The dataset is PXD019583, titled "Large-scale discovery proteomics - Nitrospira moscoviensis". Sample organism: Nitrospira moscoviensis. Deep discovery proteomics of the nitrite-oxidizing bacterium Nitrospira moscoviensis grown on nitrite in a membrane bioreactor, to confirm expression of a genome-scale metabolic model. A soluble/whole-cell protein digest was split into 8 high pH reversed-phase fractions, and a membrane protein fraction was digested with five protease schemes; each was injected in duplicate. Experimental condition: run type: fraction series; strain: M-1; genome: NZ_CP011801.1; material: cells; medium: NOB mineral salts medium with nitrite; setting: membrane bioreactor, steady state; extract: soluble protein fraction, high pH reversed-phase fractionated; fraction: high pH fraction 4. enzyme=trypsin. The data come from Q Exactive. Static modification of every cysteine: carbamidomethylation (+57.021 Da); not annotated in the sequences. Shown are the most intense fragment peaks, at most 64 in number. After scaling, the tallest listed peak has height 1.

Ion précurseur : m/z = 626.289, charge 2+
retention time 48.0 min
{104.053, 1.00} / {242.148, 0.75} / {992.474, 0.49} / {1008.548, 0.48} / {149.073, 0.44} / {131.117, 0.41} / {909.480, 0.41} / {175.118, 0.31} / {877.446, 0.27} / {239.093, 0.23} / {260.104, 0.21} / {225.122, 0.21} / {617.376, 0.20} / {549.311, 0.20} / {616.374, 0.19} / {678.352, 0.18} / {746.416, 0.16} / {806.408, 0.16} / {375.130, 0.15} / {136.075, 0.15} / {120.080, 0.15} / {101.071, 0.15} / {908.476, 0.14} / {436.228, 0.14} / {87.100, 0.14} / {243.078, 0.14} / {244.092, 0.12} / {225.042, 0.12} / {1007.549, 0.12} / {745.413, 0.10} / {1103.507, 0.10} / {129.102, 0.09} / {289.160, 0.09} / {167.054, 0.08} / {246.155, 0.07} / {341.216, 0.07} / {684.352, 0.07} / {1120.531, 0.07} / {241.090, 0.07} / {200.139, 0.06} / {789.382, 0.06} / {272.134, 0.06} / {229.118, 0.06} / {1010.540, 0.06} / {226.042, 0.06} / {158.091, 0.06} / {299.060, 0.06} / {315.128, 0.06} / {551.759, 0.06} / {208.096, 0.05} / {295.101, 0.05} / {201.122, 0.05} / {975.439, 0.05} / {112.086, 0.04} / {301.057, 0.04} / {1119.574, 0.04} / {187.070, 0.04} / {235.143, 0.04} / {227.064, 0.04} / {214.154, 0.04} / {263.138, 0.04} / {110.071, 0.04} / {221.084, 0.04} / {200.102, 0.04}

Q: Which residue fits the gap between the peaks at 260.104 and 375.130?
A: It works out to 115.026, which fits aspartate (D) (residue mass 115.027).

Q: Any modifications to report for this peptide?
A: No, there is none to report.

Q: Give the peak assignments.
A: imm(Q) 101.071, imm(M) 104.053, imm(R-NH3) 112.086, imm(F) 120.080, y1-NH3+ 158.091, y1+ 175.118, b2-NH3+ 243.078, b2+ 260.104, y2-NH3+ 272.134, y2+ 289.160, internal QDA 315.128, b3+ 375.130, y3+ 436.228, y4+ 549.311, y9-H2O++ 551.759, y5+ 678.352, y6-NH3+ 789.382, y6+ 806.408, y7+ 877.446, y8-NH3+ 975.439, y8+ 992.474, y9-NH3+ 1103.507, y9+ 1120.531

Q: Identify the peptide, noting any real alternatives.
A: MQDAQELFNR, probability 99%
Another precursor seems to contribute: IQVYEGTVIAR (2+), giving b2+ 242.148, y2+ 246.155, b3+ 341.216, y6+ 616.374, y7+ 745.413, y8+ 908.476, y9+ 1007.549